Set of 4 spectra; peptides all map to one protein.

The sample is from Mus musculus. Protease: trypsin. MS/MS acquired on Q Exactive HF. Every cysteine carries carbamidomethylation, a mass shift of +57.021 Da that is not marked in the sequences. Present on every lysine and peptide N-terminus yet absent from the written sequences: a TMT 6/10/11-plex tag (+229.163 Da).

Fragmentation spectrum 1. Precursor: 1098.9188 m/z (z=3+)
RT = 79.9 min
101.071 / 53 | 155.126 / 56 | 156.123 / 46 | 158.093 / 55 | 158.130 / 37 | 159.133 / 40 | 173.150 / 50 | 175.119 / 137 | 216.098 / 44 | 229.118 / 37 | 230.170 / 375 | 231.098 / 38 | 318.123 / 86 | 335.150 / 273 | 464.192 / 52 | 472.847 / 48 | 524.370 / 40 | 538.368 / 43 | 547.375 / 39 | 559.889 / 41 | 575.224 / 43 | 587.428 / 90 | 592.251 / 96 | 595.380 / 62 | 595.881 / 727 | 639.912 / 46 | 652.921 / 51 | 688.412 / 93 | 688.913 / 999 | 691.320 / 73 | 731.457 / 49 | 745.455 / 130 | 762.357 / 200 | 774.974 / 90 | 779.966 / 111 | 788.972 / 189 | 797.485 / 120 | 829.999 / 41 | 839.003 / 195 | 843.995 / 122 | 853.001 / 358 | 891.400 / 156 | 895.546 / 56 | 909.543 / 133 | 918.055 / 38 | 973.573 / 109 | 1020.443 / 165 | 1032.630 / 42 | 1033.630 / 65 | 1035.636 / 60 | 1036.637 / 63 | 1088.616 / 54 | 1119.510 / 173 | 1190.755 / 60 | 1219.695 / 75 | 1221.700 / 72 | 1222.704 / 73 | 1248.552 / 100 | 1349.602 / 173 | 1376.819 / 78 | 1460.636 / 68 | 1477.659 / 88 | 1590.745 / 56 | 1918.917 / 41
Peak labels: 175.119 y1 +R; 335.150 y2 +C; 464.192 y3 +E; 592.251 y4 +Q; 691.320 y5 +V; 762.357 y6 +A; 891.400 y7 +E; 1020.443 y8 +E; 1119.510 y9 +V; 1248.552 y10 +E; 1349.602 y11 +T; 1477.659 y12 +Q; 1590.745 y13 +L; 1918.917 y16 +LSQ; 587.428 b1 +K; 472.847 b2 2+ +K; 538.368 b3 2+ +M; 1190.755 b4 +D; 595.881 b4 2+; 1376.819 b6 +AD; 688.913 b6 2+; 745.455 b7 2+ +L; 788.972 b8 2+ +S; 853.001 b9 2+ +Q; 909.543 b10 2+ +L; 973.573 b11 2+ +Q; 1088.616 b13 2+ +TE; 158.093 y1-NH3; 318.123 y2-NH3; 575.224 y4-NH3; 1460.636 y12-NH3; 779.966 b8-H2O 2+; 843.995 b9-H2O 2+; 216.098 int(SQ); 229.118 int(DL); 231.098 int(TE); 101.071 immonium Q; 230.170 whole tag
Putative peptide: KKMDADLSQLQTEVEEAVQECR
Probability correct: 0.99
Runners-up: -

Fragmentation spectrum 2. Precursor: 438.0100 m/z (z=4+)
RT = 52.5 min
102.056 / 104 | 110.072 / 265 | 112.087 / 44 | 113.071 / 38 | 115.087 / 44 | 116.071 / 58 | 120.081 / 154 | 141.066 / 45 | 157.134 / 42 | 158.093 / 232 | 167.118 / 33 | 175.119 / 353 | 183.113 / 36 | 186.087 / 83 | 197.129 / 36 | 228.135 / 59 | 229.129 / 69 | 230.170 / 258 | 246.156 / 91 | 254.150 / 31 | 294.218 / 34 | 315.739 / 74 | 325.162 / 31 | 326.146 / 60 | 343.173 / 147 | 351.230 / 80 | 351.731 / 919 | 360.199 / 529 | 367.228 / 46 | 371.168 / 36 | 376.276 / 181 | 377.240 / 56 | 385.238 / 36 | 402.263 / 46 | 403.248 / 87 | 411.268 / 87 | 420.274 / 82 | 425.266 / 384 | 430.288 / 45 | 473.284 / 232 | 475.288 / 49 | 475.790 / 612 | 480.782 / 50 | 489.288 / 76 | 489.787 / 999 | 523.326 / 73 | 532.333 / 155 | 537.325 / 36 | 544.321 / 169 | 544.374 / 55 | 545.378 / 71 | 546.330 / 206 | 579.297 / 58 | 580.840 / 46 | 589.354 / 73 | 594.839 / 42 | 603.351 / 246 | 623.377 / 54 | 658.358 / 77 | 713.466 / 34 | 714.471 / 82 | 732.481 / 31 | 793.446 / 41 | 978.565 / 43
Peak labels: 175.119 y1 +R; 246.156 y2 +A; 360.199 y3 +N; 473.284 y4 +L; 544.321 y5 +A; 658.358 y6 +N; 294.218 b1 2+ +K; 351.731 b2 2+ +D; 425.266 b3 2+ +F; 978.565 b4 +E; 489.787 b4 2+; 546.330 b5 2+ +L; 603.351 b6 2+ +N; 158.093 y1-NH3; 229.129 y2-NH3; 343.173 y3-NH3; 480.782 b4-H2O 2+; 537.325 b5-H2O 2+; 594.839 b6-NH3 2+; 186.087 int(NA); 228.135 int(LN); 102.056 immonium E; 112.087 immonium R-NH3; 120.081 immonium F; 230.170 whole tag
Putative peptide: KDFELNALNAR
Probability correct: 0.99
Runners-up: -

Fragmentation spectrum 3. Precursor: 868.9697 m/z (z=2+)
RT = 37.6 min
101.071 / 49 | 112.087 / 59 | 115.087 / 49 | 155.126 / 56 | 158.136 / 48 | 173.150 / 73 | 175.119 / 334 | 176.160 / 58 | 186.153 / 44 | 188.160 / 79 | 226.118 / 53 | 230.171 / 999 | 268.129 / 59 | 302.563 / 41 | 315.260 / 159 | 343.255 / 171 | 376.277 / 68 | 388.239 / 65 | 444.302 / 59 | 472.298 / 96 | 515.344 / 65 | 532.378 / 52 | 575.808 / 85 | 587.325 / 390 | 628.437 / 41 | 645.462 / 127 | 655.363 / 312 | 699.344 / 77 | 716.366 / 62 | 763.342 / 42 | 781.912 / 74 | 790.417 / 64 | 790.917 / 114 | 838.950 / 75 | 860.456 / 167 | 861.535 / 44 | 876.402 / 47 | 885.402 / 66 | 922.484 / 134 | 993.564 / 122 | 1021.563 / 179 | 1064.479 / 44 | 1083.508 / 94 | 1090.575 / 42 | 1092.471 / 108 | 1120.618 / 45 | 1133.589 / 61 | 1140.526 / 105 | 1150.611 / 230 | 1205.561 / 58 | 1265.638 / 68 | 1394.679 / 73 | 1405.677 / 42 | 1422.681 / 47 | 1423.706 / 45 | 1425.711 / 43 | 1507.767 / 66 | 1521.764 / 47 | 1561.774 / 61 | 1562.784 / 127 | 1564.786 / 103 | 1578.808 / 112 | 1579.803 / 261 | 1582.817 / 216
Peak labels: 175.119 y1 +R; 532.378 y2 +K; 645.462 y3 +L; 861.535 y5 +SE; 1021.563 y6 +C; 1150.611 y7 +E; 575.808 y7 2+; 1265.638 y8 +D; 1394.679 y9 +E; 343.255 b1 +L; 472.298 b2 +E; 587.325 b3 +D; 716.366 b4 +E; 876.402 b5 +C; 1092.471 b7 +SE; 1205.561 b8 +L; 781.912 b9 2+ +K; 628.437 y3-NH3; 1133.589 y7-NH3; 315.260 a1; 444.302 a2; 1064.479 a7; 860.456 parent-NH3 2+; 112.087 immonium R-NH3; 230.171 whole tag
Putative peptide: LEDECSELKR
Probability correct: 0.99
Runners-up: -

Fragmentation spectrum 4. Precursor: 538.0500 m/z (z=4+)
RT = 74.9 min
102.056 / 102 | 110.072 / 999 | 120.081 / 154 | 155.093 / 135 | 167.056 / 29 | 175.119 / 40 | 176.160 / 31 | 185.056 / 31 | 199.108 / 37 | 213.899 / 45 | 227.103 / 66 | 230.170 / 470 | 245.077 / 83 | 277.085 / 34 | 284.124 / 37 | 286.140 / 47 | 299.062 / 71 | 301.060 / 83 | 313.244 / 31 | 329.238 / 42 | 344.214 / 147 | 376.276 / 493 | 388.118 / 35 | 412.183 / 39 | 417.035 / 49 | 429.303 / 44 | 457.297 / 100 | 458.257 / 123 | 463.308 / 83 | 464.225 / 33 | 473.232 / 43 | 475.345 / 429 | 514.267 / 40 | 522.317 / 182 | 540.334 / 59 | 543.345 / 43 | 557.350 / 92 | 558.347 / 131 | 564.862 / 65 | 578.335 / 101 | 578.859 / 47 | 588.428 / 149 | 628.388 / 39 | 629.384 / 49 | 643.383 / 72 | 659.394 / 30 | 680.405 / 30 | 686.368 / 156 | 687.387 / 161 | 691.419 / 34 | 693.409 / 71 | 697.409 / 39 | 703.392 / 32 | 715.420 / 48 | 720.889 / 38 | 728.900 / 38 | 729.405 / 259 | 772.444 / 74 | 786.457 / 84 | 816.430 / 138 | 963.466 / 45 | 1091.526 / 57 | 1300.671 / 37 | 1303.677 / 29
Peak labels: 376.276 y1 +K; 475.345 y2 +V; 588.428 y3 +I; 344.214 b1 +N; 457.297 b2 +L; 558.347 b3 +T; 687.387 b4 +E; 816.430 b5 +E; 963.466 b6 +M(ox); 1091.526 b8 +AG; 540.334 b3-H2O; 429.303 a2; 659.394 a4; 286.140 int(GLD); 102.056 immonium E; 230.170 whole tag
Putative peptide: NLTEEM(ox)AGLDEIIVK
Probability correct: 0.90
Runners-up: -

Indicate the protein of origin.
Myosin-7 (Myh7, Q91Z83).